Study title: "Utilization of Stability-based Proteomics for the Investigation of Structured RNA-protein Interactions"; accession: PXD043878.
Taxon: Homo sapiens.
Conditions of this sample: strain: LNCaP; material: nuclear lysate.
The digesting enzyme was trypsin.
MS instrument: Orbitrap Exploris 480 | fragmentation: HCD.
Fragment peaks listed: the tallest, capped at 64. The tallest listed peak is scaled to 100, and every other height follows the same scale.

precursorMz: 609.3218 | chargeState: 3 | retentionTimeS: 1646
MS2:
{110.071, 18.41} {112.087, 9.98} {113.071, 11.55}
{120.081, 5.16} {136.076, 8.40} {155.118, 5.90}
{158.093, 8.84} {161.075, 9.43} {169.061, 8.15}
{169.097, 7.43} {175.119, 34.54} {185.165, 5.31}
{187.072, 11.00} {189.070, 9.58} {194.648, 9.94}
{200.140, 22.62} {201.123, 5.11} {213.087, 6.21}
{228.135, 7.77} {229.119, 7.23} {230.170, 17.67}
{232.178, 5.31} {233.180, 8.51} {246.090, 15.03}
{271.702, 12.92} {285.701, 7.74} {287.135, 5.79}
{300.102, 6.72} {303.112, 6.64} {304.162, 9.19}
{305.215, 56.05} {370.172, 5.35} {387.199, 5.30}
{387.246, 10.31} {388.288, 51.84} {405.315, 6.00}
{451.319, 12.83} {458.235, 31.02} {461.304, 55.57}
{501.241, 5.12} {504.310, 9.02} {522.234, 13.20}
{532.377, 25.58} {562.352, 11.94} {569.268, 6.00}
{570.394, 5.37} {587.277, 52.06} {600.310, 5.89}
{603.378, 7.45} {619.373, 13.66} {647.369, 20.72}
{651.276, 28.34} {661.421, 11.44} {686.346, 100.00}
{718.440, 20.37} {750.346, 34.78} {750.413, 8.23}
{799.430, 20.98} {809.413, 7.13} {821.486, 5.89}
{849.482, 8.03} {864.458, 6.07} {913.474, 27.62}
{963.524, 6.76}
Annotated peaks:
mz,ion
175.119,y1 +R
304.162,y2 +E
522.234,y4 +AM[Oxidation]
651.276,y5 +E
750.346,y6 +V
532.377,b2 +VK[TMTpro]
661.421,b3 +E
718.440,b4 +G
849.482,b5 +M
963.524,b6 +N
158.093,y1-NH3
287.135,y2-NH3
387.199,y3-CH4SO
458.235,y4-CH4SO
587.277,y5-CH4SO
686.346,y6-CH4SO
799.430,y7-CH4SO
821.486,a5
913.474,precursor++
303.112,int. GMN
619.373,int. K[TMTpro]EG
750.413,int. K[TMTpro]EGM
112.087,Imm-R-NH3
305.215,whole tag
Possible sequences:
1) VK[TMTpro]EGMNIVEAM[Oxidation]ER (0.99)
Formula: C70[13C]7H133N19[15N]2O25S2; Monoisotopic mass: 1824.9398 Da; Matched intensity: 54%; Cleavages seen: 10 of 12; From protein: Peptidyl-prolyl cis-trans isomerase A (PPIA, P62937); Position in protein: 132-144; Measured neutral mass: 1824.944 Da